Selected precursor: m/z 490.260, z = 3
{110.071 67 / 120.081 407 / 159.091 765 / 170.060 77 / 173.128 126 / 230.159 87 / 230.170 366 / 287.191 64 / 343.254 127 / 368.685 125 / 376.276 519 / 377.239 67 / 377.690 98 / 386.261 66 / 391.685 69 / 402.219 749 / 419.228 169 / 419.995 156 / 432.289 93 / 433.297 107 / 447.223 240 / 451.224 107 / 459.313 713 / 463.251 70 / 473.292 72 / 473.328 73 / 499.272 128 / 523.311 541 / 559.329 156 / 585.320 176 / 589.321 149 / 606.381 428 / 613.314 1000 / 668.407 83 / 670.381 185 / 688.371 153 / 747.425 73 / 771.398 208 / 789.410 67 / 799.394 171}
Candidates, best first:
* [TMT6plex]-GDPNWFM[Oxidation]K[TMT6plex], 99%
Formula: C62[13C]8H103N13[15N]2O17S; Calculated mass: 1467.7586 Da; Share of listed intensity explained: 71%; Backbone bonds with an ion: 7 of 7; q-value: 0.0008; Measured neutral mass: 1467.758 Da
Identified fragments:
120.081: imm F
159.091: imm W
230.170: cleaved tag
287.191: b1
376.276: y1
402.219: b2
459.313: y2-64
499.272: b3
523.311: y2
585.320: a4
606.381: y3-64
613.314: b4
670.381: y3
771.398: a5
799.394: b5

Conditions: Species of origin: Felis catus. Conditions of this sample: material: kidney medulla. Peptides were generated by digestion with trypsin. Measured on Orbitrap Fusion Lumos.